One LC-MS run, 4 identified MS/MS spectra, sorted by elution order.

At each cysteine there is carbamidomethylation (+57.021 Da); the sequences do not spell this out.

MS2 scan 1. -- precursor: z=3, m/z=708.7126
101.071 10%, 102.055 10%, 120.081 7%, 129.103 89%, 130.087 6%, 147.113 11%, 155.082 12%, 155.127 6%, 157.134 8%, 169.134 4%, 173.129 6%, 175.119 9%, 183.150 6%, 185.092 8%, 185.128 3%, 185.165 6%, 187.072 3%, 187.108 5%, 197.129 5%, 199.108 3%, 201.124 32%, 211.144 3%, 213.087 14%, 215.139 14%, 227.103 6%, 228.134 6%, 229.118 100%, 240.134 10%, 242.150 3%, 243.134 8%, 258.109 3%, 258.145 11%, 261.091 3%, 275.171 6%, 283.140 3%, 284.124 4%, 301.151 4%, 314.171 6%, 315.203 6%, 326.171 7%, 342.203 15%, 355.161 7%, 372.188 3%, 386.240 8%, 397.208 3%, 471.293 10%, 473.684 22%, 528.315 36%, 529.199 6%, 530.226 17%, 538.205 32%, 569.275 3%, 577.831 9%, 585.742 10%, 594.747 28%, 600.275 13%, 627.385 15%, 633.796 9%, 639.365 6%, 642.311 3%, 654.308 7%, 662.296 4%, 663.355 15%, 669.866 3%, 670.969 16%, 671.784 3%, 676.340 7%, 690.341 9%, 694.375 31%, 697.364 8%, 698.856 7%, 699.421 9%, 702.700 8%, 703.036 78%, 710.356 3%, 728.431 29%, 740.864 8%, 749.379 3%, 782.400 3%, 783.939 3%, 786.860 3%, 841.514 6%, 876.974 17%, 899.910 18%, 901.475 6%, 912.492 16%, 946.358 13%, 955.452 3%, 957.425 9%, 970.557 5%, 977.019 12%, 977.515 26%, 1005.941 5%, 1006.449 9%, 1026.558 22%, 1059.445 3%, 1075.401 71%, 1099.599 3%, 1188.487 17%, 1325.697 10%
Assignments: y1 147.113 | y2 275.171 | y4 471.293 | y5 528.315 | y6 627.385 | y7 728.431 | y8 841.514 | y9 970.557 | y10 1099.599 | y12 1325.697 | y12++ 663.355 | y14++ 783.939 | y16++ 876.974 | y17++ 912.492 | y18++ 977.019 | b2 301.151 | b3 372.188 | b11++ 642.311 | b12++ 698.856 | b13++ 749.379 | y1-H2O 129.103 | y1-NH3 130.087 | y2-NH3 258.145 | b2-H2O 283.140 | b2-NH3 284.124 | b3-NH3 355.161 | b6-NH3 654.308 | b7-NH3 782.400 | b10-NH3++ 569.275 | b11-NH3++ 633.796 | b12-NH3++ 690.341 | b13-NH3++ 740.864 | p-NH3+++ 703.036 | int EAG 258.109 | Imm-Q 101.071 | Imm-E 102.055 | y18++ 13C 977.515
Potential peptides:
1) [+43.0058]-KEAGELKPEEEITVGPVQK (99%)
Chemical formula: C92H154N24O33
Intensity explained: 40%
Source protein: Coatomer subunit beta (COPB1, P53618)
Species: Homo sapiens
Order not shown by the fragments: G4-E5, L6-K7, P8-E9, P16-V17

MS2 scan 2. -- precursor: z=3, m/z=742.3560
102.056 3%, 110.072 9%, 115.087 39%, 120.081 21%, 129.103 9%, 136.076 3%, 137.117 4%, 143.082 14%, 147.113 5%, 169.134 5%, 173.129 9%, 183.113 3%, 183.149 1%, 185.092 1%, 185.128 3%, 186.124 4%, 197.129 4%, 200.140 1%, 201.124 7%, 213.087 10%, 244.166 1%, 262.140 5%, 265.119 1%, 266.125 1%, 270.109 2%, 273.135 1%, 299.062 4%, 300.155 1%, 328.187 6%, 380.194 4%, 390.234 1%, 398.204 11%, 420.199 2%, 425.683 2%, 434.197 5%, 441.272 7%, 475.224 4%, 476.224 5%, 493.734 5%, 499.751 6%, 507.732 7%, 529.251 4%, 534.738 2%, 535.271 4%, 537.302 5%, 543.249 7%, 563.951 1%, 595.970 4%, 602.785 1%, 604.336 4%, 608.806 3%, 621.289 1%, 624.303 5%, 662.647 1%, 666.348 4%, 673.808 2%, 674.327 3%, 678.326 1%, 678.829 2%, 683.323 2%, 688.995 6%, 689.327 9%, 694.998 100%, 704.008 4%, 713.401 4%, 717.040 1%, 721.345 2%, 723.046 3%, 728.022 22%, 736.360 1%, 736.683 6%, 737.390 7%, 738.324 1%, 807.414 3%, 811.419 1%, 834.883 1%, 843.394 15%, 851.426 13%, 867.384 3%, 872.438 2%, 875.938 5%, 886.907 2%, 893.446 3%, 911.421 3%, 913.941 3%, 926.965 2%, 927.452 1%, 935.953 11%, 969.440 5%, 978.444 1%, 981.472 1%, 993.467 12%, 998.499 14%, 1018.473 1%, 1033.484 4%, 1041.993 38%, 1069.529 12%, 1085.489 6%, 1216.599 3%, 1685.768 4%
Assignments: y1 147.113 | y2 262.140 | y3 390.234 | y4 537.302 | y5 666.348 | y6 737.390 | y7 851.426 | y8 998.499 | y8++ 499.751 | y9 1069.529 | y9++ 535.271 | y10 1216.599 | y10++ 608.806 | y14 1685.768 | y14++ 843.394 | y16++ 935.953 | y16+++ 624.303 | y17++ 993.467 | y17+++ 662.647 | y18++ 1041.993 | y18+++ 694.998 | b1 143.082 | y1-H2O 129.103 | y8-NH3 981.472 | y12-H2O++ 721.345 | y14-NH3++ 834.883 | y18-NH3++ 1033.484 | a1 115.087 | p-H2O+++ 736.360 | p-NH3+++ 736.683 | int PD-CO 185.092 | int GK 186.124 | int PD 213.087 | int PDG 270.109 | int PDGK 398.204 | Imm-E 102.056 | Imm-F 120.081
Potential peptides:
1) [+43.0058]-VPDGKPENEFAFNAEFKDK (99%)
Chemical formula: C100H145N25O33
Intensity explained: 63%
Source protein: Inorganic pyrophosphatase (PPA1, Q15181)
Species: Homo sapiens
Order not shown by the fragments: G4-K5, P6-E9

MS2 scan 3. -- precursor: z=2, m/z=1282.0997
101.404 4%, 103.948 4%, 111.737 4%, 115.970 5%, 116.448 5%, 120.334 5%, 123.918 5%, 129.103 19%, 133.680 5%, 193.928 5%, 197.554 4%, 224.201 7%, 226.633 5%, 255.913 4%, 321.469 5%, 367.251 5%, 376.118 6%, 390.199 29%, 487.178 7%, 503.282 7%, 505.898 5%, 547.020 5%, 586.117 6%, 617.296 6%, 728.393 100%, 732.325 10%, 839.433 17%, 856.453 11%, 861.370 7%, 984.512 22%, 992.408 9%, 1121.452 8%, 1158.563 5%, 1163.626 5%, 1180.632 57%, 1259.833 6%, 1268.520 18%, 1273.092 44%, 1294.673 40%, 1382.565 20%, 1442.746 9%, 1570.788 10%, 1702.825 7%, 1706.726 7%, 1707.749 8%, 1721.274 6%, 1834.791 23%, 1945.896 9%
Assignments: y3 390.199 | y4 503.282 | y6 728.393 | y7 856.453 | y8 984.512 | y10 1180.632 | y11 1294.673 | y13 1570.788 | y16 1945.896 | y19++ 1158.563 | b3 376.118 | b5 617.296 | b6 732.325 | b7 861.370 | b8 992.408 | b9 1121.452 | b10 1268.520 | b11 1382.565 | b15 1834.791 | y1-H2O 129.103 | y7-NH3 839.433 | p-NH3++ 1273.092
Potential peptides:
1) DMEKLDEMEFNPVQQPQLNEK at M+1 (90%)
Chemical formula: C109H172N28O39S2
Intensity explained: 77%
Source protein: WW domain-binding protein 11 (WBP11, Q9Y2W2)
Species: Homo sapiens
Order not shown by the fragments: D1-M2, K4-L5, P12-V13, P16-Q17, N19-K21

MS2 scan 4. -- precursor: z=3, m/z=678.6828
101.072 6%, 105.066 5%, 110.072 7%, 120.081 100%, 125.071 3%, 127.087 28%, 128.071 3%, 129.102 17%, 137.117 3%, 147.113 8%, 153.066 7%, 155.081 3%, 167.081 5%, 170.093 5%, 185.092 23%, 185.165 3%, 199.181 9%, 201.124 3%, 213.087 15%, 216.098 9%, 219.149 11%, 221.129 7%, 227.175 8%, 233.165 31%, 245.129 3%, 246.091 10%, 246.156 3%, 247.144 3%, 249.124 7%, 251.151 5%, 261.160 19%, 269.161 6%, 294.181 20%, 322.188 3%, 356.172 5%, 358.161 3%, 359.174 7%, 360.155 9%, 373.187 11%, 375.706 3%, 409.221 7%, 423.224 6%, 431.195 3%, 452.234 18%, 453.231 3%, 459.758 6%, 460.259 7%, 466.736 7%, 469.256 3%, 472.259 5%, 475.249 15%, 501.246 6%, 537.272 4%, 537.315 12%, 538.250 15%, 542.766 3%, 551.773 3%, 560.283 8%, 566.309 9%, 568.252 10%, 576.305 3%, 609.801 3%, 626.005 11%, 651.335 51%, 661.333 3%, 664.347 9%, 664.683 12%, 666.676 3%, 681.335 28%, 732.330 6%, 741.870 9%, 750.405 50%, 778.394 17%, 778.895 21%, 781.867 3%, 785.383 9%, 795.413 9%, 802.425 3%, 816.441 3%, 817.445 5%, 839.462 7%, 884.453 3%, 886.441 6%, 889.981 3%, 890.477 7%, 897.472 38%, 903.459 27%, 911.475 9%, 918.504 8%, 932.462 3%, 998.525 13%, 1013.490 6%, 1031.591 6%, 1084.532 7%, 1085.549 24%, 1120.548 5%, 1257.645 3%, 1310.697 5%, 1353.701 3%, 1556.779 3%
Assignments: y1 147.113 | y2 294.181 | y3 423.224 | y4 538.250 | y5 651.335 | y6 750.405 | y6++ 375.706 | y7 897.472 | y8 998.525 | y9 1085.549 | y11 1353.701 | y13++ 802.425 | y15++ 911.475 | b2 213.087 | b3 360.155 | b4 431.195 | b5 568.252 | b6 681.335 | b7 778.394 | b8++ 475.249 | y1-H2O 129.102 | b8-NH3 932.462 | b8-NH3++ 466.736 | b10-NH3 1120.548 | b10-H2O++ 560.283 | a2 185.092 | int FV-CO 219.149 | int TF-CO 221.129 | int PF 245.129 | int FV 247.144 | int TF 249.124 | int HL 251.151 | int PK[+43.0058] 269.161 | int AHL 322.188 | int FAH 356.172 | int LDE 358.161 | int FAHL 469.256 | int PFAHL 566.309 | Imm-H 110.072 | Imm-F 120.081
Potential peptides:
1) DPFAHLPK[+43.0058]STFVLDEFK (99%)
Chemical formula: C96H140N22O27
Intensity explained: 56%
Source protein: Elongation factor 1-gamma (EEF1G, P26641)
Species: Homo sapiens
Order not shown by the fragments: D1-P2

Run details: organism=Homo sapiens. Sample details: material: cells; strain: 143B.TK- and its rho0 derivative (mixed); method: SILAC labelling, Q Exactive; silac mix: rho0 cells versus parental 143B.TK- cells. Digestion enzyme: trypsin. Spectra were acquired by HCD fragmentation.